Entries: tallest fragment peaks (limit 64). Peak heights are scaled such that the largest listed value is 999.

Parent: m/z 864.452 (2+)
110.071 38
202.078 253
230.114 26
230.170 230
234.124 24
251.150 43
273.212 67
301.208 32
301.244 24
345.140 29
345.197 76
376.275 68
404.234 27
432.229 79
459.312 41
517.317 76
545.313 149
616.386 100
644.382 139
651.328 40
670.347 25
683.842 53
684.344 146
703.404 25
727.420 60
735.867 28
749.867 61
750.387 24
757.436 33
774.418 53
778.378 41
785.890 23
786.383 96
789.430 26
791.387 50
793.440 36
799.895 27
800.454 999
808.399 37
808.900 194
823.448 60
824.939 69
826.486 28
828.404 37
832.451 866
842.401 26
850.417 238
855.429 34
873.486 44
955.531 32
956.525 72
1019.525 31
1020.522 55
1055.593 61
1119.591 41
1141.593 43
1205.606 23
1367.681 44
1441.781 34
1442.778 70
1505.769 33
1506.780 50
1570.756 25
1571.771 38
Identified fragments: 230.170 whole tag, 345.197 b1, 376.275 y1, 404.234 a2, 432.229 b2, 459.312 y2-CH4SO, 517.317 a3, 545.313 b3, 616.386 a4, 644.382 b4, 683.842 y10-NH3 2+, 727.420 b5-CH4SO, 774.418 y5-CH4SO, 826.486 b6-CH4SO, 832.451 prec-CH4SO 2+, 873.486 y6-CH4SO, 955.531 b7-CH4SO, 1019.525 b7, 1020.522 y7-CH4SO, 1119.591 y8-CH4SO, 1141.593 b9-CH4SO
Proposed sequence: (tmt)-DSIVM(ox)VEGEM(ox)K(tmt) (0.90)
Chemical formula: C67[13C]8H128N14[15N]2O25S2; Explained intensity: 41%; Backbone bonds with an ion: 6 of 10; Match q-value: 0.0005; Neutral mass: 1726.889 Da; Stretches of unproven order: M5-E7, G8-M10

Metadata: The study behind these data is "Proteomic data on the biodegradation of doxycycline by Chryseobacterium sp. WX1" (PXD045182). Source organism: Chryseobacterium sp. P567. Conditions of this sample: strain: WX1; material: cells; time: 24 h; medium: doxycycline degradation medium. Cleavage enzyme: trypsin. Acquisition: HCD on Orbitrap Exploris 480.